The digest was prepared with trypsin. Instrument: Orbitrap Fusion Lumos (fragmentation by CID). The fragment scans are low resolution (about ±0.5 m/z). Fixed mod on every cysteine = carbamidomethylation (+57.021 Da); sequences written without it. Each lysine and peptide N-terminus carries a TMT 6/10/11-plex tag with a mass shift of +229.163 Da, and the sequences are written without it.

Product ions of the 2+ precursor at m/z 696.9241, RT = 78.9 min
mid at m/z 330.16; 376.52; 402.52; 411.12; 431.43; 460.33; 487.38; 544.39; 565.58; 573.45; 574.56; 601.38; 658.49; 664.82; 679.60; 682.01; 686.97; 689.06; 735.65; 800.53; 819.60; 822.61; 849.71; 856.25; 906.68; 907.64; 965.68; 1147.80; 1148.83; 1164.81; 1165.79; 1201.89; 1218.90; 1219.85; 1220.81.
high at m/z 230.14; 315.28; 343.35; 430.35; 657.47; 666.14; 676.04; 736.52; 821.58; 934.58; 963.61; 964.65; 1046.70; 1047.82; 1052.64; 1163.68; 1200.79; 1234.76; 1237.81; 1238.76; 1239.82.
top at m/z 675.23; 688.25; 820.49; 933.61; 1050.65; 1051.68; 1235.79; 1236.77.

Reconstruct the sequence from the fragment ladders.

Precursor m/z 696.9241 at 2+ works out to 1391.834 Da neutral mass.

y ions read from the C-terminal end; the starting point is water plus a proton (19.018):
y? 460.33: +441.31 = a gap, left open
y? 573.45: +113.12 = L/I
y? 736.52: +163.07 = Y
y? 849.71: +113.19 = L/I
y? 906.68: +56.97 = G
y? 963.61: +56.93 = G
y? 1050.65: +87.04 = S
Last y ion to MH+: 342.19 = L/I with the terminal +229.16

b ladder, read from the N-terminal end, beginning with a proton (1.007):
b1 343.35: +342.34 = L/I with the terminal +229.16
b2 430.35: +87.00 = S
b3 487.38: +57.03 = G
b4 544.39: +57.01 = G
b5 657.47: +113.08 = L/I
b6 820.49: +163.02 = Y
b7 933.61: +113.12 = L/I
b8 1046.70: +113.09 = L/I
b9 1147.80: +101.10 = T
b10 1218.90: +71.10 = A
Remaining mass between the last b ion and MH+ - H2O: 155.93 = R

Peptide match LSGGLYIITAR; calc. mass 1391.834 Da. The ladders do not distinguish L from I.

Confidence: 0.99
What each peak is:
315.28	a1
330.16	y3-NH3
343.35	b1
402.52	a2
430.35	b2
431.43	b2 13C
460.33	y4
487.38	b3
544.39	b4
573.45	y5
657.47	b5
658.49	b5 13C
688.25	p-H2O²⁺
736.52	y6
820.49	b6
821.58	b6 13C
849.71	y7
906.68	y8
907.64	y8 13C
933.61	b7
934.58	b7 13C
963.61	y9
964.65	y9 13C
1046.70	b8
1047.82	b8 13C
1050.65	y10
1051.68	y10 13C
1147.80	b9
1148.83	b9 13C
1200.79	b10-H2O
1201.89	b10-H2O 13C
1218.90	b10
1219.85	b10 13C